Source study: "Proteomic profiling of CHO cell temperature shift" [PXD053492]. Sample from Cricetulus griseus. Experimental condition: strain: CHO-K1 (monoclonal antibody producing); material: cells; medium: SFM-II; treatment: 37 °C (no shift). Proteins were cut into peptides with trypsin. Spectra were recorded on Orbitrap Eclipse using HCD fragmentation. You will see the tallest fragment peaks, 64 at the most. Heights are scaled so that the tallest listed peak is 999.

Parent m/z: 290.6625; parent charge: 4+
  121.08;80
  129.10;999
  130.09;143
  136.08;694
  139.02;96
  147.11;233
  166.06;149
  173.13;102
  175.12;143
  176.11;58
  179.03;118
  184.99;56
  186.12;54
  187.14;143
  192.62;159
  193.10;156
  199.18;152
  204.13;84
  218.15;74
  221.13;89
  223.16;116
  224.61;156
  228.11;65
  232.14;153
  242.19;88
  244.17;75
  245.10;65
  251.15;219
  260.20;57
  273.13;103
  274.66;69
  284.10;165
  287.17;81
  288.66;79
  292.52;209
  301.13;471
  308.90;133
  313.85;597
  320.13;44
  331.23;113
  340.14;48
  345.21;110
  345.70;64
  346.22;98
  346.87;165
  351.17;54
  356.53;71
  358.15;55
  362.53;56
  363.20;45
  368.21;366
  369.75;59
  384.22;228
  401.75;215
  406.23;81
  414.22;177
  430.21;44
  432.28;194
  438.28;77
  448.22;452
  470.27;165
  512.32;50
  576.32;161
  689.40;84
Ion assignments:
- 129.10: y1-H2O
- 136.08: Imm-Y
- 313.85: y8 3+
- 448.22: y4
- 368.21: y9 3+
- 147.11: y1
- 384.22: y4-CH4SO
- 401.75: y7 2+
- 414.22: internal YHL
- 470.27: y8 2+
- 576.32: y5
- 192.62: y4-CH4SO 2+
- 193.10: a2
- 224.61: y4 2+
- 130.09: y1-NH3
- 345.21: y6 2+
- 689.40: y6
- 204.13: y2
- 287.17: y3-CH4SO
- 288.66: y5 2+
- 438.28: y8-CH4SO 2+
- 274.66: prec-CH4SO 4+
- 369.75: y7-CH4SO 2+
- 358.15: b3
- 186.12: y2-H2O
- 351.17: y3
- 512.32: y5-CH4SO
- 340.14: b3-H2O
- 430.21: y4-H2O
Proposed sequence: GYHLLKPM[+15.9949]GK
Assignment confidence: confident
Mods: oxidation on M8; Elemental formula: C53H86N14O13S; Precursor mass error: -0.9 ppm; Explained intensity: 59%; Cleavages seen: 9 of 9; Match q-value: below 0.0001; Order not fixed by the main ion series: none